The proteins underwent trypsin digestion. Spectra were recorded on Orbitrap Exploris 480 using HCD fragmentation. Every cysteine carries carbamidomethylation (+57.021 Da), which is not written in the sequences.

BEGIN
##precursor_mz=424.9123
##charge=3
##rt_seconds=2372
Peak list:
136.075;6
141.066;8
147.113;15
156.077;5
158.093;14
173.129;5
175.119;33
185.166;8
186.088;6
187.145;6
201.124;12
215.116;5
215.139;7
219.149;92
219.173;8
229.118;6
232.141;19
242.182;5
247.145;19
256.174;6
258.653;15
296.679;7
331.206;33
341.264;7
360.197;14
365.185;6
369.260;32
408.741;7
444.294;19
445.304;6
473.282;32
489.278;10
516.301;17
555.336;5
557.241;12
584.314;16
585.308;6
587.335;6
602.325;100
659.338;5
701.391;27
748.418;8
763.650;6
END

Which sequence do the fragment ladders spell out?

In neutral form, the 3+ precursor at m/z 424.9123 has a mass of 1271.715 Da.

Starting from water plus a proton (19.018), the y series reads from the C-terminus:
y1 175.119: +156.101 = R
y2 232.141: +57.022 = G
y3 331.206: +99.065 = V
y4 444.294: +113.088 = L/I
How far from the last y ion to MH+? 828.43 = residues not identified by this step

b series, reading in from the N-terminus, initial value a proton (1.007):
b2 256.174: +255.167 = perhaps R + V (order unknown)
b3 369.260: +113.086 = L/I
b4 516.301: +147.041 = M(+15.99)
b5 587.335: +71.034 = A

The complement of y 444.294 lies 242.10 from b 587.335: perhaps N + Q (order unknown)

From these steps alone: <255.167>LM(+15.99)A<242.10>LVGR. L stands for leucine or isoleucine, which have the same mass.

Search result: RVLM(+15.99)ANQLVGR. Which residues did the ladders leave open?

- RV: calculated 255.170, observed 255.167
- NQ: calculated 242.102, observed 242.10
Peptide mass: 1271.713 Da (calculated).

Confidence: 0.99
Annotated peaks: y1-17 = 158.093, y1 = 175.119, y2-17 = 215.116, y2 = 232.141, b2 = 256.174, b4(2+) = 258.653, y3 = 331.206, a3 = 341.264, b3 = 369.260, y4 = 444.294, b4 = 516.301, b5 = 587.335
Likely co-fragmented peptide: FVEIANR (2+), giving b2 = 247.145, y3 = 360.197, y4 = 473.282, y5 = 602.325, y6 = 701.391